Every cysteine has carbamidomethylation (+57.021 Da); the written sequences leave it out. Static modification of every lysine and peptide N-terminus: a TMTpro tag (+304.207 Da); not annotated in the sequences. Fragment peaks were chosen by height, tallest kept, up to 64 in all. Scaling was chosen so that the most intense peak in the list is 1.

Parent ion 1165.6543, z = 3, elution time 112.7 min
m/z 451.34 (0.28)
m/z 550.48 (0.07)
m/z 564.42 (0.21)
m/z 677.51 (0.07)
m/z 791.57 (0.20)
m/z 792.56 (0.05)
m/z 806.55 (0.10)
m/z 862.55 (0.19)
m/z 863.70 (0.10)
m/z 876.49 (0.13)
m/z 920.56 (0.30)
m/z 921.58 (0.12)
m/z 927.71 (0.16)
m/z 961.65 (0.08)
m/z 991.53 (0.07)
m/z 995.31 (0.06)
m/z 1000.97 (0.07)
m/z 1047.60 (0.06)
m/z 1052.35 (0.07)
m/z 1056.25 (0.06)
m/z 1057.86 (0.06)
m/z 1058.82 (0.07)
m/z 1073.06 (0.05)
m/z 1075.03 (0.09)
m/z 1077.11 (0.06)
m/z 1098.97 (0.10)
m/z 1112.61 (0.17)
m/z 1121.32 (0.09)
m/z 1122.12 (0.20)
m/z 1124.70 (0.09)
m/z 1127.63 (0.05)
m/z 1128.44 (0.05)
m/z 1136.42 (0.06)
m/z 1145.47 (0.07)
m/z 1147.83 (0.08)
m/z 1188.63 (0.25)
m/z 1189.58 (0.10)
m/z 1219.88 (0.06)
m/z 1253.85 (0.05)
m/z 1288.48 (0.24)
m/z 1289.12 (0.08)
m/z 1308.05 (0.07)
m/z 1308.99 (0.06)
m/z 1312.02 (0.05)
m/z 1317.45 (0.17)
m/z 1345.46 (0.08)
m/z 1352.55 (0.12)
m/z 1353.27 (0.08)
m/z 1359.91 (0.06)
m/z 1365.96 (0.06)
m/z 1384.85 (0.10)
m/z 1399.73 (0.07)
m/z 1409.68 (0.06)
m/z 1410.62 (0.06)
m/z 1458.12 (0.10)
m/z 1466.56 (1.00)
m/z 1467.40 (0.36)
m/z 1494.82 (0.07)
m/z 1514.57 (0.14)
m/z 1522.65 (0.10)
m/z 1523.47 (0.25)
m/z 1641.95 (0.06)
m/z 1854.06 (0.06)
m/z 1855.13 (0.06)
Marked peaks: y1 at 451.34, y2 at 564.42, y3 at 677.51, y4 at 791.57, y5 at 862.55, y6 at 961.65, y7 at 1124.70, y8 at 1253.85, y10 at 1494.82, y11 at 1641.95, y15^2+ at 1056.25, y20^2+ at 1288.48, y21^2+ at 1345.46, b5 at 806.55, b6 at 920.56, b9 at 1188.63, b11 at 1384.85, b15 at 1854.06, b15^2+ at 927.71, b16^2+ at 1000.97, b17^2+ at 1057.86, b21^2+ at 1317.45, b22^2+ at 1352.55, b23^2+ at 1409.68, b24^2+ at 1466.56, b25^2+ at 1522.65, b18-18^2+ at 1112.61, y4 iso1 at 792.56, y5 iso1 at 863.70, b6 iso1 at 921.58, b9 iso1 at 1189.58, b15 iso1 at 1855.13
Potential peptides:
1. ISTSLNPGNPVNNQIFLQEYVANLLK (confidence 99%)
Molecular formula: C146[13C]14H258N36[15N]4O46; Precursor error: -0.6 ppm; Matched intensity: 62%; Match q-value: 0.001; Species: Homo sapiens; Measured neutral mass: 3493.941 Da; Order taken from the database: I1-L5, P7-N9, P10-V11, N12-I15

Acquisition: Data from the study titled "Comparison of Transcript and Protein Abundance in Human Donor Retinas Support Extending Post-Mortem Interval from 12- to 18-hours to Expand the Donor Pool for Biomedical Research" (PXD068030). The sample was obtained from Homo sapiens. Recorded for this sample: material: retina (macular punch inferior to fovea); mixed in multiplex: post-mortem interval 12 h and 18 h, 7 donors; fraction: high pH fraction 40% acetonitrile. Protein cleavage by trypsin. Spectra were recorded on Orbitrap Eclipse using CID fragmentation. Fragments were measured at unit resolution, so match them within 0.5 m/z.